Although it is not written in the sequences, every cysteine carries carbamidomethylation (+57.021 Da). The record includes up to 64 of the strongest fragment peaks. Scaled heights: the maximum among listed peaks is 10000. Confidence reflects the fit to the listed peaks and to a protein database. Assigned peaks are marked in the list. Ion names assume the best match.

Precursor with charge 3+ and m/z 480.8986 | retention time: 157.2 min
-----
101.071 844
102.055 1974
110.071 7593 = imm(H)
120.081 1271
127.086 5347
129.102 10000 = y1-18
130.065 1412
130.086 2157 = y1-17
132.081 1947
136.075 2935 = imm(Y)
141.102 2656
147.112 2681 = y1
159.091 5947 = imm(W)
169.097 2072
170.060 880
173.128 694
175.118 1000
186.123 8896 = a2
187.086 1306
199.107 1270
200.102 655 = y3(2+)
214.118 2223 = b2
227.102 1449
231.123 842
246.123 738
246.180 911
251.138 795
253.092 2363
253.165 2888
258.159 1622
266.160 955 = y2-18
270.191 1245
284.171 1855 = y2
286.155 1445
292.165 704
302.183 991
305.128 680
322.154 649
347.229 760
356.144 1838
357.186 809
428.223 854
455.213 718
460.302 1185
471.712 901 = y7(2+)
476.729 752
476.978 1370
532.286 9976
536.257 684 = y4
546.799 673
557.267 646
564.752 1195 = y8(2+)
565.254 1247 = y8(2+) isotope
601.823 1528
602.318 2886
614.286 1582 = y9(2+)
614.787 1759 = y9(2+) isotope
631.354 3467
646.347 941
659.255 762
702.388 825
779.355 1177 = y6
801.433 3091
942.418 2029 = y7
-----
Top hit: NVVWYGWHDHK (prob. 99%)
Calculated mass: 1439.6735 Da | Mass error: +0.3 ppm | Backbone bonds with an ion: 8 of 10 | Protein: BMA-AAGR-4 (bma-aagr-4, A0A0H5S6I5) | Protein's organism: Brugia malayi | Observed mass: 1439.674 Da
Another precursor seems to contribute: LRFDVAQYKPEEVTVK [z=4] - y2 (246.180) | b2 (270.191) | y3 (347.229) | b4 (532.286) | b5 (631.354) | b6 (702.388) | y7 (801.433)

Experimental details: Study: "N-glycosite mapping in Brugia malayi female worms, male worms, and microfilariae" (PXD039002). The origin of the sample is Brugia malayi. The digest was prepared with trypsin. Instrument used: Q Exactive.